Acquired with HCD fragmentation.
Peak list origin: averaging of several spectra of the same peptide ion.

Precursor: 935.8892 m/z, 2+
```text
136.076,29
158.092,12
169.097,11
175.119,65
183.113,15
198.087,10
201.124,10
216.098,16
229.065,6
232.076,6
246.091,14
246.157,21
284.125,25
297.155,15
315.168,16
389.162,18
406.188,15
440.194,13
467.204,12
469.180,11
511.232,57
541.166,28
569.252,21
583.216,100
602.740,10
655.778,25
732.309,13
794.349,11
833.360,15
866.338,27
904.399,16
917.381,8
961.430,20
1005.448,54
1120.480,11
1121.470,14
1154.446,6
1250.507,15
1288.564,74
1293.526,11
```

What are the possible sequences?
VTNMDPADTATYYC(cam)AR and a sodium ion in place of a proton (+21.982 Da), position not fixed by the fragments 99%

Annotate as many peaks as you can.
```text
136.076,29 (imm Y)
158.092,12 (y1-17)
169.097,11 (int. PA)
175.119,65 (y1)
183.113,15 (unassigned)
198.087,10 (int. TN-18)
201.124,10 (unassigned)
216.098,16 (int. TN)
229.065,6 (unassigned)
232.076,6 (int. C(cam)A)
246.091,14 (int. NM)
246.157,21 (y2)
284.125,25 (int. DPA)
297.155,15 (unassigned)
315.168,16 (unassigned)
389.162,18 (y3-17)
406.188,15 (y3)
440.194,13 (unassigned)
467.204,12 (unassigned)
469.180,11 (unassigned)
511.232,57 (unassigned)
541.166,28 (unassigned)
569.252,21 (y4)
583.216,100 (b5)
602.740,10 (unassigned)
655.778,25 (unassigned)
732.309,13 (y5)
794.349,11 (unassigned)
833.360,15 (y6)
866.338,27 (b8)
904.399,16 (y7)
917.381,8 (unassigned)
961.430,20 (unassigned)
1005.448,54 (y8)
1120.480,11 (y9)
1121.470,14 (y9 M+1)
1154.446,6 (unassigned)
1250.507,15 (unassigned)
1288.564,74 (y11)
1293.526,11 (unassigned)
```

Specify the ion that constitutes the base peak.
The ion observed at m/z 583.216 is b5. It represents the first 5 residues (VTNMD), charge 1+.

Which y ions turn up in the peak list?
y1, y2, y3, y4, y5, y6, y7, y8, y9 and y11.